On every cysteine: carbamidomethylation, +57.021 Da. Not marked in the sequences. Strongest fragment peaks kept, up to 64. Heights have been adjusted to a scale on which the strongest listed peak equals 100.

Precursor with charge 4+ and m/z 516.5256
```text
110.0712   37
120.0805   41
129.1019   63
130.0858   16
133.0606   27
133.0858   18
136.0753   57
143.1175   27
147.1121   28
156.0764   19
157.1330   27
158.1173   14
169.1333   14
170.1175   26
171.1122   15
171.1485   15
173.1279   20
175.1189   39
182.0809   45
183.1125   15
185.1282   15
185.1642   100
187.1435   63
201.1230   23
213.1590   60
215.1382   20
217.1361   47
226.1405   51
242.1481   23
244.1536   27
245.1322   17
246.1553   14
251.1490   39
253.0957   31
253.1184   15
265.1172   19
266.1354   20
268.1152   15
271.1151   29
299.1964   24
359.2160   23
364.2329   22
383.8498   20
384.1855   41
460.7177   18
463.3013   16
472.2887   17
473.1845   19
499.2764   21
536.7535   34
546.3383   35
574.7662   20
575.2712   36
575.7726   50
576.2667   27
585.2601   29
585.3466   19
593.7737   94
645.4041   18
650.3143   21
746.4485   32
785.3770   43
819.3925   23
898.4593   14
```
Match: IHIVTVTINGDDAENARPK 0.90
Mods: none
Elemental formula: C88H147N27O30
Calculated monoisotopic mass: 2062.0807 Da
Precursor mass error: -3.6 ppm
Matched intensity: 27%
Backbone bonds with an ion: 8 of 18
Identified fragments:
ion	m/z
y1	147.11
y5	585.35
y10++	536.75
y11++	593.77
y12++	650.31
b2	251.15
b3	364.23
b4	463.30
y1-H2O	129.10
y1-NH3	130.09
y11-NH3++	585.26
y17-NH3++	898.46
b5-H2O	546.34
b6-H2O	645.40
b7-H2O	746.45
immonium H	110.07

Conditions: The sample derives from Homo sapiens. Experimental condition: extract: multidrug inhibitor bead kinase enrichment; method: 2 m monolithic silica-C18 column, Q Exactive. Fragmentation: HCD.